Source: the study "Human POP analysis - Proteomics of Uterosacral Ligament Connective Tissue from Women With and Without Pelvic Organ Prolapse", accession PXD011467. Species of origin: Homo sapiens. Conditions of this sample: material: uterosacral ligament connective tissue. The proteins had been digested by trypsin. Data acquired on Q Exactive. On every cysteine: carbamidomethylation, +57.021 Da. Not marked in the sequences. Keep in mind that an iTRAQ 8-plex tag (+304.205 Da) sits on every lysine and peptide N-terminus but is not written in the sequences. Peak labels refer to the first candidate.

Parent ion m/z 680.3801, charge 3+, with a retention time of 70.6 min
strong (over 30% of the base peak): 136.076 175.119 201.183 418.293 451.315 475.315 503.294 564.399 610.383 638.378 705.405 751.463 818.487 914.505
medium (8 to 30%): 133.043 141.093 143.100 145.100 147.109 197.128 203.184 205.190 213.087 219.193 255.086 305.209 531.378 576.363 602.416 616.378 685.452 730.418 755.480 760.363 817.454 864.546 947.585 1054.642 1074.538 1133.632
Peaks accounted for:
ion	m/z
b3	638.378
y9	914.505
b1	418.293
b4	751.463
b2	475.315
immonium Y	136.076
y1	175.119
a3	610.383
y5	503.294
immonium C(cam)	133.043
y8	817.454
b5	864.546
y7	730.418
y10	1074.538
y6	616.378
b6-H2O	947.585
Proposed peptide: LGYILTCPSNLGTGLR
Confidence: confident
Elemental formula: C83[13C]7H151N24[15N]O26S
Monoisotopic mass: 2038.1188 Da
Precursor error: -0.2 ppm
Explained intensity: 55%
Cleavages seen: 12 of 15
Measured neutral mass: 2038.118 Da